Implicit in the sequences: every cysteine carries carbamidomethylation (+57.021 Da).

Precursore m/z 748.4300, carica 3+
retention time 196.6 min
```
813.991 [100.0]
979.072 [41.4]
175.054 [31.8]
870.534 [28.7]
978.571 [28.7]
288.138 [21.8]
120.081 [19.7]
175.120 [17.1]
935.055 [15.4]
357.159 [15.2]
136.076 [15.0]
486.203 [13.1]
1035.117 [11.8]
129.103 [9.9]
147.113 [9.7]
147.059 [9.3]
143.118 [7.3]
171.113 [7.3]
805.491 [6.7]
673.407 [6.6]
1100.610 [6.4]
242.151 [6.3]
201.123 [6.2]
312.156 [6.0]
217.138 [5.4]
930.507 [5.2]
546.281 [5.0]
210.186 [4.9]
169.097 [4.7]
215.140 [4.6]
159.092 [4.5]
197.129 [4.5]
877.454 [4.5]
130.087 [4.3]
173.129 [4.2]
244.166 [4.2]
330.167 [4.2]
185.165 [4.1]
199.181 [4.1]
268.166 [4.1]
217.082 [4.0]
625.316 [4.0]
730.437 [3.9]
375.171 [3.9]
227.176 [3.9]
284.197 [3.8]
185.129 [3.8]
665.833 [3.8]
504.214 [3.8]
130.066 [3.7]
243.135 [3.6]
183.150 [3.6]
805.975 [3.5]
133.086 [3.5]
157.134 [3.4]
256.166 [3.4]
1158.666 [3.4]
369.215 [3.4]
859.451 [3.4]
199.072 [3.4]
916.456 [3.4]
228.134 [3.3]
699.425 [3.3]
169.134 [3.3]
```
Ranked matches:
- [Carbamyl]-MLSELPALGISGIRPTYILR | 0.90
Modified residues: carbamylation on the N-terminus
Calculated mass: 2242.2508 Da
Error: +7.8 ppm
Cleavages seen: 7 of 19
Organism: Homo sapiens
Measured neutral mass: 2242.268 Da
Fragment ions:
136.08	imm. Y
143.12	internal-LG-28
147.06	a1
157.13	internal-AL-28
169.10	internal-PA
171.11	internal-LG
173.13	internal-LS-28
175.05	b1
175.12	y1
185.13	internal-AL
199.07	internal-SE-18
199.18	internal-IL-28
201.12	internal-LS
215.14	internal-EL-28
217.08	internal-SE
227.18	internal-IL
242.15	internal-ALG
243.14	internal-EL
284.20	internal-LGI
288.14	b2
312.16	internal-LSE-18
330.17	internal-LSE
357.16	b3-18
375.17	b3
486.20	b4-18
504.21	b4
673.41	y12(2+)
813.99	y15(2+)
870.53	y16(2+)
935.06	y17(2+)
978.57	y18(2+)
979.07	y18(2+) M+1
1035.12	y19(2+)
1158.67	y10-17

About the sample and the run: Species of origin: Homo sapiens. Sample conditions: run type: fraction series; strain: HEK293; material: cells; dose: 250 µg peptide; fraction: 05. Proteolysis was carried out with trypsin. These are HCD spectra.